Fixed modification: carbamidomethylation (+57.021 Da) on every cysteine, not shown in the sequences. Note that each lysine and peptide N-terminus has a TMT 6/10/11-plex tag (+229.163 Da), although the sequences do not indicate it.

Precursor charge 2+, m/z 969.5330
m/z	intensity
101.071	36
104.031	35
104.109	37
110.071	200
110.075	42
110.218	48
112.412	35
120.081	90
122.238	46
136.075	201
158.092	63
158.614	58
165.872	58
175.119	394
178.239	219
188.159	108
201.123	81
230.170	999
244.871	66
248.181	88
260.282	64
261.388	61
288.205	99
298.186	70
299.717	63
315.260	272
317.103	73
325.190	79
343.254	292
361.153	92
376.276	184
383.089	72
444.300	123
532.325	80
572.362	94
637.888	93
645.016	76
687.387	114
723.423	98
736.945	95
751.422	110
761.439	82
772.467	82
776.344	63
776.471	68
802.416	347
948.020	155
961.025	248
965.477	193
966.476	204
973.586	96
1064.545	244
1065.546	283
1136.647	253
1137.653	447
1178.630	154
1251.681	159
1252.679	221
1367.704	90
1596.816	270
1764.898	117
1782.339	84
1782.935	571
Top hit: LTQDDYVLTQMILR [confident]
Molecular formula: C83[13C]4H145N20[15N]O26S; Bonds covered: 11 of 13; From protein: BD-FAE-like domain-containing protein (AFMID, A0ABI7ZWC9); Location: 324-337; Organism: Felis catus; Neutral mass: 1937.051 Da; Order not shown by the fragments: T9-Q10, M11-I12
Assignments: Q immonium (101.071), Y immonium (136.075), y1-NH3 (158.092), y1 (175.119), whole tag (230.170), y2 (288.205), a1 (315.260), b1 (343.254), int TQM (361.153), b2 (444.300), y4 (532.325), b3 (572.362), b4 (687.387), y6 (761.439), b5 (802.416), precursor-NH3 2+ (961.025), b6 (965.477), b6 M+1 (966.476), y8 (973.586), b7 (1064.545), b7 M+1 (1065.546), y9 (1136.647), y10 (1251.681), y10 M+1 (1252.679)

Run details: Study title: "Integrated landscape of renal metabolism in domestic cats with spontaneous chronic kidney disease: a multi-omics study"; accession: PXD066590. Species of origin: Felis catus. Sample details: material: kidney medulla. The protein sample was treated with trypsin for digestion. Recorded on Orbitrap Fusion Lumos.